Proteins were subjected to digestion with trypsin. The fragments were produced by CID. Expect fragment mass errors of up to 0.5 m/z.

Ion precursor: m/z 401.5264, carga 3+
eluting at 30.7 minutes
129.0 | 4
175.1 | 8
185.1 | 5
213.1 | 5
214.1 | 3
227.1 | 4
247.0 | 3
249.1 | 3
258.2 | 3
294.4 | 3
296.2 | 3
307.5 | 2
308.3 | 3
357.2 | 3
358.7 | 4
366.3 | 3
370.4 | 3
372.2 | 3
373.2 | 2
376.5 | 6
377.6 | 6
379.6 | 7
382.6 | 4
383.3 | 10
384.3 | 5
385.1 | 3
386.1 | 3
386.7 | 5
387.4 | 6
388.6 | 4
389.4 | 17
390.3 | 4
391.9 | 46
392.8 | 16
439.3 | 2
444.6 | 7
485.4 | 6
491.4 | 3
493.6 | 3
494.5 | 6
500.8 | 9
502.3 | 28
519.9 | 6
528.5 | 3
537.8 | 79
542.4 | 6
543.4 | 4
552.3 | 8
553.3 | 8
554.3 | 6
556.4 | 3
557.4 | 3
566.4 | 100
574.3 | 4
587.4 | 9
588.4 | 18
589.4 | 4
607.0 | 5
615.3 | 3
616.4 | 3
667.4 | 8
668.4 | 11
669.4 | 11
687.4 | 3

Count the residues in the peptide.
Residues: 12.

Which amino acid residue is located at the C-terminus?
Residue: lysine (K).

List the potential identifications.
{"AGADMAAISMHK": "99%"}

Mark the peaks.
502.3 y4, 537.8 y10++, 566.4 y11++, 588.4 b7, 589.4 b7 13C, 615.3 y5, 668.4 y6-H2O, 669.4 y6-NH3